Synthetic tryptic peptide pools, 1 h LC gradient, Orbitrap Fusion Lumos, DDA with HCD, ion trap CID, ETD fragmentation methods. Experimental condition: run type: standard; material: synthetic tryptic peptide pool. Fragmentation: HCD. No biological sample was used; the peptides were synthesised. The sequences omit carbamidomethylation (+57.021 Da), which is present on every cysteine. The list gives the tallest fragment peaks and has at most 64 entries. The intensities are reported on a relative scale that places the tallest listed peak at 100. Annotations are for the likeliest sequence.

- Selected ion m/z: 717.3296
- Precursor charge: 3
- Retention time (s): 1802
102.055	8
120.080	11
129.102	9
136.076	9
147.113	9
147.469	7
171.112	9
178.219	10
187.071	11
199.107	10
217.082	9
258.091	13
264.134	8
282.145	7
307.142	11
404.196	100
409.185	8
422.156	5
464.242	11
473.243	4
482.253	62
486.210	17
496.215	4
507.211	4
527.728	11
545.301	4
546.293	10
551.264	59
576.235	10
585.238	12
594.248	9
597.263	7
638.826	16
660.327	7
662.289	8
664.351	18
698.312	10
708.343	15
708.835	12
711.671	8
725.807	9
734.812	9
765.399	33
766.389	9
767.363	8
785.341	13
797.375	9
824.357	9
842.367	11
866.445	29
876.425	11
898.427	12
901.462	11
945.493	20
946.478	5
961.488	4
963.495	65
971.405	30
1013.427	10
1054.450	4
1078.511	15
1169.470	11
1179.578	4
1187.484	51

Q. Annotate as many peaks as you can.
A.
  147.11 y1+ +K
  307.14 y2+ +C
  404.20 y3+ +P
  551.26 y4+ +F
  664.35 y5+ +I
  765.40 y6+ +T
  866.45 y7+ +T
  963.50 y8+ +P
  482.25 y8++
  1078.51 y9+ +D
  1179.58 y10+ +T
  409.19 b4+
  496.22 b5+ +S
  597.26 b6+ +T
  698.31 b7+ +T
  785.34 b8+ +S
  842.37 b9+ +G
  971.41 b10+ +E
  486.21 b10++
  1187.48 b12+ +TD
  594.25 b12++
  129.10 y1-H2O+
  945.49 y8-H2O+
  946.48 y8-NH3+
  473.24 y8-H2O++
  824.36 b9-H2O+
  1054.45 b11-H2O+
  527.73 b11-H2O++
  1169.47 b12-H2O+
  585.24 b12-H2O++
  734.81 b15-H2O++
  171.11 int(PT-CO)
  187.07 int(GE)
  199.11 int(PT)
  217.08 int(TD)
  258.09 int(PC)
  102.06 imm. E
  120.08 imm. F
  766.39 y6+ isotope

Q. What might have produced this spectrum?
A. SPSHSTTSGETDPTTIFPCK [0.99]

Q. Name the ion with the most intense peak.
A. The peak at m/z 404.196 is the ion y3+, which here means the last 3 residues (PCK), charge 1+.